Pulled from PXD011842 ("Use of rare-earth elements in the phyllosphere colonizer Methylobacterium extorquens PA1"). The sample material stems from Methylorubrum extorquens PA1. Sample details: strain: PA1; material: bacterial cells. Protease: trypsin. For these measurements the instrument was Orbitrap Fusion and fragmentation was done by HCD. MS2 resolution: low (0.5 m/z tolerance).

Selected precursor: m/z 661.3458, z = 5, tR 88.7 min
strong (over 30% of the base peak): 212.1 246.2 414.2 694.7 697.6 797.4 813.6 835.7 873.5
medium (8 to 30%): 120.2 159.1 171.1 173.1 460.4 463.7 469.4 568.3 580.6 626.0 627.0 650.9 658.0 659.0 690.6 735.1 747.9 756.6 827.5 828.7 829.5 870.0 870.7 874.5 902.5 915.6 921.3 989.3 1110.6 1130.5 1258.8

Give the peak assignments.
Imm-W at 159.1 | b2 at 171.1 | y2 at 246.2 | y8^2 at 469.4 | y15^3 at 580.6 | y11^2 or y16^3 at 626.0 | p-H2O^5 at 658.0 | y12^2 at 690.6 | y18^3 at 697.6 | y19^3 at 735.1 | y13^2 at 747.9 | y21^3 at 797.4 | y14^2 at 813.6 | y22^3 at 835.7 | y15^2 at 870.0 | y23^3 at 873.5 | y24^3 at 902.5 | y25^3 at 921.3 | y17^2 at 989.3 | b21-H2O^2 at 1110.6

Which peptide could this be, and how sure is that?
IGANWGSLDGELLTHLMDENAKLPRPIDAR
ID confidence: very strong, 99%
Also possible: none

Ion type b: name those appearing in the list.
b2.

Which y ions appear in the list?
y2, y8, y12, y13, y14, y15, y17, y18, y19, y21, y22, y23, y24 and y25.